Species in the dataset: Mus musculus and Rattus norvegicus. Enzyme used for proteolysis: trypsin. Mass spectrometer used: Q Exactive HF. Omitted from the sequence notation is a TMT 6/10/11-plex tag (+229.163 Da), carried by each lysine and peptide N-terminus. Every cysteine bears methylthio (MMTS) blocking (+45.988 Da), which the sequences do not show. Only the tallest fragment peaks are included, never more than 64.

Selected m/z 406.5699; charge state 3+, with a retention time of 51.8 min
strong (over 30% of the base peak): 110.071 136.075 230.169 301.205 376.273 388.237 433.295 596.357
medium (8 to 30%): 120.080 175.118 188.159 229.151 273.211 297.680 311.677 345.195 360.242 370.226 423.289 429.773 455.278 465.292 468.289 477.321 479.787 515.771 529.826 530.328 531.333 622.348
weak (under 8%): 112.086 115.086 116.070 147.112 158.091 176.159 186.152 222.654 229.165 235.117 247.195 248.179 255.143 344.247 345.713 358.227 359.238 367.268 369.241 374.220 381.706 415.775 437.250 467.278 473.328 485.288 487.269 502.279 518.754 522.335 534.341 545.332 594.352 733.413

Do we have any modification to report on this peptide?
No modifications to list.

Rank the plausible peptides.
ASPHYGK, 99%

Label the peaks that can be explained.
110.071 = imm H | 136.075 = imm Y | 230.169 = tag ion | 235.117 = PH internal | 273.211 = a1+ | 301.205 = b1+ | 311.677 = b4++ | 360.242 = a2+ | 370.226 = b2-H2O+ | 376.273 = y1+ | 388.237 = b2+ | 433.295 = y2+ | 467.278 = b3-H2O+ | 485.288 = b3+ | 594.352 = a4+ | 596.357 = y3+ | 622.348 = b4+ | 733.413 = y4+

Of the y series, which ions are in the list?
y1, y2, y3 and y4.

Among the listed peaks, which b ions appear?
b1, b2, b3 and b4.

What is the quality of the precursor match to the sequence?
Calculated m/z 406.5729 implies an error of -7.5 ppm.

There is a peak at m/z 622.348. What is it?
m/z 622.348 is identified as b4+, representing the first 4 residues (ASPH), charge 1+.